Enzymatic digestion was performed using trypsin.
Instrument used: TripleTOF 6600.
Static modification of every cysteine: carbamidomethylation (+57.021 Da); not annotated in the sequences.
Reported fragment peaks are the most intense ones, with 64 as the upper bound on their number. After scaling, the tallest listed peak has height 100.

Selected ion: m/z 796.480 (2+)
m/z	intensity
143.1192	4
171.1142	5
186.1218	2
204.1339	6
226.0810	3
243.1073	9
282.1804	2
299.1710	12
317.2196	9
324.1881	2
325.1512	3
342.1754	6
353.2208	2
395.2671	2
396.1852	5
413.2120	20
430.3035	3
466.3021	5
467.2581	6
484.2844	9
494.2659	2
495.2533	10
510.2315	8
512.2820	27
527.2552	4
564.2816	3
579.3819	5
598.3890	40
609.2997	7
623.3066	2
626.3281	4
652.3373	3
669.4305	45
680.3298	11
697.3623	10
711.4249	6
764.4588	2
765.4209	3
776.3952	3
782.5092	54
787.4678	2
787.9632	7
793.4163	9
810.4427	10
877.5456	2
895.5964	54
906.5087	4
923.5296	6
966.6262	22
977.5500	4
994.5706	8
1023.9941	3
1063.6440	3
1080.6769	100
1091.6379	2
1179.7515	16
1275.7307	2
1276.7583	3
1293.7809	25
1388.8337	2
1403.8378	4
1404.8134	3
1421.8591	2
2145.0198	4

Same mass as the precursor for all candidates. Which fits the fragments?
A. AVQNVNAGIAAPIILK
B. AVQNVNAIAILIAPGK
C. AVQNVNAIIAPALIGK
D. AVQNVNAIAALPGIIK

C. Per candidate, the matched b and y ions number 13 for A, 19 for B, 25 for C and 16 for D.

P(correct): 99%
Peak identities:
a2+: 143.1192
b2+: 171.1142
y2-H2O+: 186.1218
y2+: 204.1339
internal QN: 243.1073
internal IAP: 282.1804
b3+: 299.1710
y3+: 317.2196
internal VQN: 342.1754
internal IAPA: 353.2208
internal IIAP: 395.2671
b4-NH3+: 396.1852
b4+: 413.2120
y4+: 430.3035
a5+: 484.2844
b5-H2O+: 494.2659
b5-NH3+: 495.2533
b5+: 512.2820
y6+: 598.3890
b6-NH3+: 609.2997
b6+: 626.3281
y7+: 669.4305
b7-NH3+: 680.3298
b7+: 697.3623
y14++: 711.4249
y8+: 782.5092
parent-H2O++: 787.4678
parent-NH3++: 787.9632
b8-NH3+: 793.4163
b8+: 810.4427
y9+: 895.5964
b9-NH3+: 906.5087
b9+: 923.5296
y10+: 966.6262
b10-NH3+: 977.5500
b10+: 994.5706
y11-NH3+: 1063.6440
y11+: 1080.6769
b11+: 1091.6379
y12+: 1179.7515
b13+: 1275.7307
y13-NH3+: 1276.7583
y13+: 1293.7809
b14+: 1388.8337
y14-NH3+: 1404.8134
y14+: 1421.8591